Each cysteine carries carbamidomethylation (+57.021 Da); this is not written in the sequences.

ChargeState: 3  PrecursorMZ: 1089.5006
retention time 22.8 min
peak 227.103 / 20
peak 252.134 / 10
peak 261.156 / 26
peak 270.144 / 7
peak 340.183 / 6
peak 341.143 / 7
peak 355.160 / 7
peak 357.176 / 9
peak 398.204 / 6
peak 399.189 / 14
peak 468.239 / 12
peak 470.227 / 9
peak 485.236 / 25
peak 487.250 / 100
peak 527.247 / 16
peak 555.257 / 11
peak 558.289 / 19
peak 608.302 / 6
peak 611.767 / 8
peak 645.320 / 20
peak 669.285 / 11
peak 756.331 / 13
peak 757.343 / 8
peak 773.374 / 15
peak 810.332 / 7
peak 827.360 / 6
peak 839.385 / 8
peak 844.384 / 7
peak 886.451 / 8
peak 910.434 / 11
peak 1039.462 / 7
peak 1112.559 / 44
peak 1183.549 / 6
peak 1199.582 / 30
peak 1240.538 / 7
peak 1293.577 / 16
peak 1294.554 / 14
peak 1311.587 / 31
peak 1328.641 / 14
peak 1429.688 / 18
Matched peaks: {"y2+ +NK": 261.156, "y4+ +PE": 487.250, "y5+ +A": 558.289, "y6+ +S": 645.320, "y7+ +Q": 773.374, "y8+ +L": 886.451, "y10+ +PE": 1112.559, "y11+ +S": 1199.582, "y12+ +E": 1328.641, "y13+ +T": 1429.688, "b4+": 357.176, "b5+ +Q": 485.236, "b8+ +PEQ": 839.385, "b9+ +A": 910.434, "b10+ +E": 1039.462, "b12+ +NS": 1240.538, "b13+ +A": 1311.587, "y4-NH3+": 470.227, "b13-H2O+": 1293.577, "b13-NH3+": 1294.554, "internal-PE": 227.103, "internal-PTA-H2O": 252.134, "internal-PTA": 270.144, "internal-PEN": 341.143, "internal-QPE": 355.160, "internal-PTAQ": 398.204, "internal-PTAE": 399.189, "internal-PTAEQ": 527.247, "internal-PEQAEN": 669.285}
Suggested sequence: SPTAQPEQAENSAPTAEQTESPELQSAPENK [very strong, 99%]
Modifications: none
Chemical formula: C134H212N38O57
Calculated monoisotopic mass: 3265.4859 Da
Mass error: -1.8 ppm
Explained intensity: 85%
Bond coverage: 17 of 30
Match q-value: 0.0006
Neutral mass: 3265.480 Da
Residues whose order the peaks leave open: S1-A4, P6-Q8, N11-S12, P14-Q18, P22-E23, P28-E29, N30-K31

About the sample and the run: Sample conditions: organism: Plasmodium falciparum. The digesting enzyme was trypsin. Acquired with HCD fragmentation.